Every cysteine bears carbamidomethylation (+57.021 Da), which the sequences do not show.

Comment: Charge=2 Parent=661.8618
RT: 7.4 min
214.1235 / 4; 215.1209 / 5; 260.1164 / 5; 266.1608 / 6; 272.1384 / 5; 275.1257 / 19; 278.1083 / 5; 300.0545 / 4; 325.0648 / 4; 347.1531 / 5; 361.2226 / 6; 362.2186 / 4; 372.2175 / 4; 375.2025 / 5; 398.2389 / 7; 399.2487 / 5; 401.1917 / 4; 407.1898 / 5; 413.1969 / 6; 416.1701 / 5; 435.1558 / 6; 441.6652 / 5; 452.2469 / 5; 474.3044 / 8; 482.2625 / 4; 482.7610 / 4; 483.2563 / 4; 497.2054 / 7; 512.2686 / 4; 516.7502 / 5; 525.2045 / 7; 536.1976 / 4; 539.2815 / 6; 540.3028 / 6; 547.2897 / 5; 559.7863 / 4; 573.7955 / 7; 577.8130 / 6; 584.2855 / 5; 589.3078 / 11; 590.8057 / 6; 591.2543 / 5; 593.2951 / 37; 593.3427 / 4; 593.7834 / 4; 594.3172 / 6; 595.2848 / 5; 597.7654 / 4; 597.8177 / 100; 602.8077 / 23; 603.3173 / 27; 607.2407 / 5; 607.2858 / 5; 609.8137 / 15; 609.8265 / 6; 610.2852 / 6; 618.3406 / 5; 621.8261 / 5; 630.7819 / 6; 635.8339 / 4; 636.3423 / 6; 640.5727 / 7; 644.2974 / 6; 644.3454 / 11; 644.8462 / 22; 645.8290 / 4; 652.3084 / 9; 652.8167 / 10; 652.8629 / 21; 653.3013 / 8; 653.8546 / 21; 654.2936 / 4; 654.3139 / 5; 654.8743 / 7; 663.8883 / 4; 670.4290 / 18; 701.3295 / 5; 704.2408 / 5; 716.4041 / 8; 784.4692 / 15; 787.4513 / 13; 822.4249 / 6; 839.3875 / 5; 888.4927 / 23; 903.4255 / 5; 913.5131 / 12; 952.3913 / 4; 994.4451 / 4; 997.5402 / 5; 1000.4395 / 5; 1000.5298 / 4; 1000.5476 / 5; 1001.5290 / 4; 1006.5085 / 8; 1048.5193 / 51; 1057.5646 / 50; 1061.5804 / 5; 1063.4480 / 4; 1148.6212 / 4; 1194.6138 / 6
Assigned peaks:
  361.2226 y3
  474.3044 y4
  670.4290 y6
  784.4692 y7
  913.5131 y8
  1000.5476 y9
  1057.5646 y10
  1194.6138 y11
  597.8177 y11²⁺
  266.1608 b2
  653.3013 b6
  1061.5804 b10
  1148.6212 b11
  589.3078 y11-NH3²⁺
  652.8629 parent-H2O²⁺
Ranked matches:
1. KHGSENPVLVSR: 0.99
Modifications: none | Molecular formula: C56H95N19O18 | Matched intensity: 30% | Bond coverage: 10 of 11 | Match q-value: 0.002

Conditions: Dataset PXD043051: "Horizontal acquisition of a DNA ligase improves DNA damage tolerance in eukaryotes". Derived from Adineta vaga. Sample conditions: material: whole animal soluble protein extract. Cleavage enzyme: trypsin. MS instrument: timsTOF Pro.